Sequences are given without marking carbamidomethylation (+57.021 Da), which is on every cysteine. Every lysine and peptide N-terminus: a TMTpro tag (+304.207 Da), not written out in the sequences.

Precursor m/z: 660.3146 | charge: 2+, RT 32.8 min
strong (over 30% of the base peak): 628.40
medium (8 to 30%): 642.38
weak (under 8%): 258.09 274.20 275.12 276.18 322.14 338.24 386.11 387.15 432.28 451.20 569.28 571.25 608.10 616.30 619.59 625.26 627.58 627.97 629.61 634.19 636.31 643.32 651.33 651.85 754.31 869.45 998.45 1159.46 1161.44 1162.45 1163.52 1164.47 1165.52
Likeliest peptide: YQSADEM(ox)R
P(correct): 90%
Molecular formula: C48[13C]7H87N13[15N]2O20S | Calculated mass: 1318.6148 Da | Error: -0.1 ppm | Explained intensity: 11% | Bonds covered: 2 of 7 | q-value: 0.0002 | Precursor neutral mass: 1318.615 Da
Assigned peaks: parent-H2O²⁺ (651.33); b5 (869.45); b6 (998.45); y3 (451.20)

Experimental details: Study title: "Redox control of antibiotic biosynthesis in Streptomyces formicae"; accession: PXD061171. The biological source of the sample is Streptomyces formicae. Sample conditions: material: whole-cell biomass; medium: SFM agar; time: 5 days growth. The digestion used trypsin. Tandem mass spectra were obtained on Orbitrap Eclipse by means of CID fragmentation. Expect fragment mass errors of up to 0.5 m/z.